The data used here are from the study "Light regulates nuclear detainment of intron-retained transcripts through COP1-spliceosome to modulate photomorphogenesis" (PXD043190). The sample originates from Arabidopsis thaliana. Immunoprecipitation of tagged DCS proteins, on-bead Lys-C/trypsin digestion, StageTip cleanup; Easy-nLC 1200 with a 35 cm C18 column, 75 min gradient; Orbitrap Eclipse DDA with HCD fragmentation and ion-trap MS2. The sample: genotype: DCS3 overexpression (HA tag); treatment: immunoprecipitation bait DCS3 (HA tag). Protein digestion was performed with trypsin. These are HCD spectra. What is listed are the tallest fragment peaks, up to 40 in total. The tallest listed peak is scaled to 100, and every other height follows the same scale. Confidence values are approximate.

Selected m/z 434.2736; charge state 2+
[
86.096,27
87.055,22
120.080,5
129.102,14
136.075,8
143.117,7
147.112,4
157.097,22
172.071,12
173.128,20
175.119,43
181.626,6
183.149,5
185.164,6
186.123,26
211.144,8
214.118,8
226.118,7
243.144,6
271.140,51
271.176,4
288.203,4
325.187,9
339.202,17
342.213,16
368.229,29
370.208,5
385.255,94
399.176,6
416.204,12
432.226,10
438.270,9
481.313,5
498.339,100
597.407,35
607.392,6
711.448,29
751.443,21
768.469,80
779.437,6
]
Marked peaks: 175.119 is y(1), 288.203 is y(2), 385.255 is y(3), 498.339 is y(4), 597.407 is y(5), 711.448 is y(6), 768.469 is y(7), 157.097 is b(2), 271.140 is b(3), 370.208 is b(4), 271.176 is y(2)-NH3, 368.229 is y(3)-NH3, 481.313 is y(4)-NH3, 751.443 is y(7)-NH3, 129.102 is a(2), 243.144 is a(3), 342.213 is a(4), 172.071 is internal-GN, 183.149 is internal-LP-CO, 186.123 is internal-NV-CO, 211.144 is internal-LP, 214.118 is internal-NV, 86.096 is imm L/I, 87.055 is imm N
Assignment: VGNVLPLR
How sure: 0.99
Not ruled out: none close
Modified residues: none | Chemical formula: C39H70N12O10 | Mass error: -1.3 ppm | Bond coverage: 7 of 7 | Measured neutral mass: 866.533 Da | Cleavage: one end was not made by the enzyme | Stretches of unproven order: none